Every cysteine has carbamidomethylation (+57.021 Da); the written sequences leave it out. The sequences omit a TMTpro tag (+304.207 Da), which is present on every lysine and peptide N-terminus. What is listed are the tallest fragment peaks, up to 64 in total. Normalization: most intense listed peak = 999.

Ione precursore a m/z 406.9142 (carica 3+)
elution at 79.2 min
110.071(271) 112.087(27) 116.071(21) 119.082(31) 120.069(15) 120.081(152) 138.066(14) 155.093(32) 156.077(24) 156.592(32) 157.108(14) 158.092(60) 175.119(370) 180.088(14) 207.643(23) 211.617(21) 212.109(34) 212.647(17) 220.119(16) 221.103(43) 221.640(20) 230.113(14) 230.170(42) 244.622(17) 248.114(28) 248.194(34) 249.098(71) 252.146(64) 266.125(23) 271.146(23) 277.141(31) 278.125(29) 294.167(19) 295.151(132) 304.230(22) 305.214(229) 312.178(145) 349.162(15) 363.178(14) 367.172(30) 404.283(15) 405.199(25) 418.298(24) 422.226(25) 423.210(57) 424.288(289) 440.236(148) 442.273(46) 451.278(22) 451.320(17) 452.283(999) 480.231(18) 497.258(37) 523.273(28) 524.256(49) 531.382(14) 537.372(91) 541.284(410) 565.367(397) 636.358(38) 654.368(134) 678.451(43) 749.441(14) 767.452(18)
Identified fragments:
175.119,y1
312.178,y2
156.592,y2²⁺
440.236,y3
541.284,y4
271.146,y4²⁺
654.368,y5
767.452,y6
452.283,b1
565.367,b2
678.451,b3
157.108,y1-H2O
158.092,y1-NH3
294.167,y2-H2O
295.151,y2-NH3
422.226,y3-H2O
423.210,y3-NH3
212.109,y3-NH3²⁺
523.273,y4-H2O
524.256,y4-NH3
636.358,y5-H2O
749.441,y6-H2O
424.288,a1
537.372,a2
230.113,internal TQ
266.125,internal QH
349.162,internal TQH-H2O
367.172,internal TQH
110.071,imm H
112.087,imm R-NH3
120.081,imm F
305.214,whole tag
Proposed sequence: FLLTQHR - almost certain, 99%
Molecular formula: C50[13C]7H92N14[15N]2O13
Error: +0.2 ppm
Backbone bonds with an ion: 6 of 6
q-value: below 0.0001
Protein: Solute carrier family 2, facilitated glucose transporter member 8 (SLC2A8, Q9NY64)
Observed mass: 1217.721 Da
Residues the ladder does not order: none

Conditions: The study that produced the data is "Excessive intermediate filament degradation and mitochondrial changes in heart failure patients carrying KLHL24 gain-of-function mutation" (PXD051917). This one is from Homo sapiens. enzyme=trypsin. MS/MS on Orbitrap Exploris 480, fragmentation by HCD.